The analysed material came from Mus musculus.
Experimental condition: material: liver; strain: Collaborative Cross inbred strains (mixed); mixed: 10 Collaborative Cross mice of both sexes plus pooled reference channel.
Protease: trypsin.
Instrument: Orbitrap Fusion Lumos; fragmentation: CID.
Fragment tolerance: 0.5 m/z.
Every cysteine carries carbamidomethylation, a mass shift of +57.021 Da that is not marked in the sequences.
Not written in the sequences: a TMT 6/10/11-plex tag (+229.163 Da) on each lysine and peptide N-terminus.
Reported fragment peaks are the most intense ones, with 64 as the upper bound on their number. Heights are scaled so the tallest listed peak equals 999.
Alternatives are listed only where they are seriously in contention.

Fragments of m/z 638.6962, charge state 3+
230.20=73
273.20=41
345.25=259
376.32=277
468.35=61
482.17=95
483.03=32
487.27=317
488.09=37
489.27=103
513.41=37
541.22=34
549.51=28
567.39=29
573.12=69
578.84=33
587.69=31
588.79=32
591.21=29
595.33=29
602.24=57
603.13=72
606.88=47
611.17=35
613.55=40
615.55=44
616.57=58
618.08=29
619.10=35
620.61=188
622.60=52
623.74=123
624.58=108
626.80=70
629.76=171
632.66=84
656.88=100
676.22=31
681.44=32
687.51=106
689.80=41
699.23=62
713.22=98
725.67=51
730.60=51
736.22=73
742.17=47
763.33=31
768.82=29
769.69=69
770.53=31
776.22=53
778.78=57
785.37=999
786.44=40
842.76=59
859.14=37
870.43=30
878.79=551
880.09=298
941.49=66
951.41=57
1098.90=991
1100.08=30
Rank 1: DPVTGIEYWIIK with a sodium ion in place of a proton (+21.982 Da) (unlocalised) (high)
Taxon: Mus musculus
Assignments: 345.25 b1, 376.32 y1, 482.17 b7²⁺, 489.27 y2, 541.22 b3, 632.66 precursor-H2O³⁺, 656.88 b9²⁺, 681.44 b5-H2O, 687.51 y9²⁺, 699.23 b5, 713.22 b10²⁺, 785.37 y11²⁺